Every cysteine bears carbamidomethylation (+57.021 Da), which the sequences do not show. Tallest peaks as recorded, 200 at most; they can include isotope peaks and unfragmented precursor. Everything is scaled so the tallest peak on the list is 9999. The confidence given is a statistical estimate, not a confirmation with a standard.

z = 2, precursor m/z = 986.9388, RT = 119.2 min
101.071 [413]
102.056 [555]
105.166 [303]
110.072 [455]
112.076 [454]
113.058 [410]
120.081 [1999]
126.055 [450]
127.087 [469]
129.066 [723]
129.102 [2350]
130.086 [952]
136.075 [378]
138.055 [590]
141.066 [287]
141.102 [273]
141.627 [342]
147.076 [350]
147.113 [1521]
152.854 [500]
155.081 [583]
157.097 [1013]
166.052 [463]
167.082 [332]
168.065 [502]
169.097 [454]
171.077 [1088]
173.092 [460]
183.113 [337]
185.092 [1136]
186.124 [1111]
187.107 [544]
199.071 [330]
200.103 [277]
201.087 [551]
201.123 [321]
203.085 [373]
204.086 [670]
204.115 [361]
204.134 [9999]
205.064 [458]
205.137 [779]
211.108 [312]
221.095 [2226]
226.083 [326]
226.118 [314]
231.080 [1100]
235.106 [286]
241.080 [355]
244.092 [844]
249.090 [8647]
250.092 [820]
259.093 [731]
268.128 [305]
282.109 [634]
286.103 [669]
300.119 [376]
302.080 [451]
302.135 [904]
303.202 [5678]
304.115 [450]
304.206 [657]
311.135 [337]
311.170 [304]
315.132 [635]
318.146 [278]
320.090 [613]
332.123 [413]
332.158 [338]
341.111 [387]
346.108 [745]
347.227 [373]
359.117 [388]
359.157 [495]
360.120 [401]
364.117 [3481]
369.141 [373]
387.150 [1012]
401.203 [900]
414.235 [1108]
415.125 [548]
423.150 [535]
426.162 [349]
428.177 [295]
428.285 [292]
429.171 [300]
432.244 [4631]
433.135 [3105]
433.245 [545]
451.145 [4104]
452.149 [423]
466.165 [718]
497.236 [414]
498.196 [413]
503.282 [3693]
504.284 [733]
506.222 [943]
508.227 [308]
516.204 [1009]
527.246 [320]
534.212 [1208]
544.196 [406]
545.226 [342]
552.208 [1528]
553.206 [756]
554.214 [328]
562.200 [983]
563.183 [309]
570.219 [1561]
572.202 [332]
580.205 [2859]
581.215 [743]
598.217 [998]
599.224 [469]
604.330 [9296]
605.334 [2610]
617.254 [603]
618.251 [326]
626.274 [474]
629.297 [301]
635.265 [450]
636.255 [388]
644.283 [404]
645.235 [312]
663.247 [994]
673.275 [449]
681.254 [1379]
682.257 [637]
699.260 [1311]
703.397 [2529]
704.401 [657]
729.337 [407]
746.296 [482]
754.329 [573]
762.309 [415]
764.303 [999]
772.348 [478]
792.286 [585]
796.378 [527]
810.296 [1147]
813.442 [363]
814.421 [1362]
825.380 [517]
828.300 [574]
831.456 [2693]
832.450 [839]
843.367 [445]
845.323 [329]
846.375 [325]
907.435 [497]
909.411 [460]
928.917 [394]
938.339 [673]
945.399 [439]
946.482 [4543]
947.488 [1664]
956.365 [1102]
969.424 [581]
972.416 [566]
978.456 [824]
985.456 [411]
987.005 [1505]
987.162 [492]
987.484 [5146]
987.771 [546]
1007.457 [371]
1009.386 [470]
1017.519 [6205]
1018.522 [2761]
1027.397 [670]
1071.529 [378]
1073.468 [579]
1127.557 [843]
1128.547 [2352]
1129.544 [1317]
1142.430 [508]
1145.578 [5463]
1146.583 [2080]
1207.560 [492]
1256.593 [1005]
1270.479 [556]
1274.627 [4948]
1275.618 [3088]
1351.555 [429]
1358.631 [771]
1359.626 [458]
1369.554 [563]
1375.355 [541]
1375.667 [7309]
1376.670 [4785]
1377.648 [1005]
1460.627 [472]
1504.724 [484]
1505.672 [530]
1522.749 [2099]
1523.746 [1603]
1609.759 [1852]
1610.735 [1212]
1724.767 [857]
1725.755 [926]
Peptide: M(+15.99)TDSFTEQADQVTAEVGK
Match probability: 0.99
Molecular formula: C81H129N21O34S
Protein: Dihydropteridine reductase (QDPR, P09417)
Neutral mass: 1971.863 Da
Labelled peaks:
204.134: y(2)
604.330: y(6)
249.090: b(2)
1375.667: y(13)
1017.519: y(10)
303.202: y(3)
1145.578: y(11)
1274.627: y(12)
1376.670: y(13)+i
432.244: y(4)
946.482: y(9)
451.145: b(4)
503.282: y(5)
364.117: b(3)
433.135: b(4)-H2O
580.205: b(5)-H2O
1018.522: y(10)+i
831.456: y(8)
605.334: y(6)+i
703.397: y(7)
1128.547: y(11)-NH3
129.102: y(1)-H2O
221.095: a(2)
1522.749: y(14)
1146.583: y(11)+i
120.081: immonium F
1609.759: y(15)
947.488: y(9)+i
1523.746: y(14)+i
570.219: a(5)
147.113: y(1)
681.254: b(6)-H2O
1129.544: y(11)-NH3+i
699.260: b(6)
810.296: b(7)-H2O
185.092: b(2)-CH4SO
186.124: y(2)-H2O
414.235: y(4)-H2O
956.365: b(8)
231.080: b(2)-H2O
157.097: internal-VG
387.150: b(4)-CH4SO
764.303: b(7)-CH4SO
598.217: b(5)
130.086: y(1)-NH3
506.222: internal-FTEQ
302.135: internal-TAE
401.203: internal-VTAE
244.092: internal-DQ
1127.557: y(11)-H2O
250.092: b(2)+i
205.137: y(2)+i
1358.631: y(13)-NH3
346.108: b(3)-H2O
504.284: y(5)+i
1027.397: b(9)
286.103: internal-TDS-H2O
304.206: y(3)+i
704.401: y(7)+i
682.257: b(6)-H2O+i
315.132: internal-QAD
155.081: internal-TA-H2O
828.300: b(7)
1369.554: b(12)
1270.479: b(11)
102.056: immonium E
201.087: internal-AE
433.245: y(4)+i
187.107: y(2)-NH3
796.378: y(15)-H2O^2
1142.430: b(10)
359.157: internal-TEQ
1504.724: y(14)-H2O
1009.386: b(9)-H2O
599.224: b(5)+i
173.092: internal-TA
1359.626: y(13)-NH3+i
304.115: internal-TDS
635.265: b(6)-CH4SO
1351.555: b(12)-H2O
452.149: b(4)+i
101.071: immonium Q
300.119: b(3)-CH4SO
813.442: y(8)-H2O
183.113: internal-VT-H2O
201.123: internal-VT
629.297: y(12)-NH3^2
235.106: internal-SF
200.103: internal-QA

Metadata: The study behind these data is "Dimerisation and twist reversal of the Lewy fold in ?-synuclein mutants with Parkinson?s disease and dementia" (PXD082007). Sample source (organism): Homo sapiens. Experimental condition: material: brain; extract: sarkosyl-insoluble fraction; method: label-free LC-MS/MS, Q Exactive Plus. The proteins underwent trypsin digestion. The data were collected using HCD fragmentation.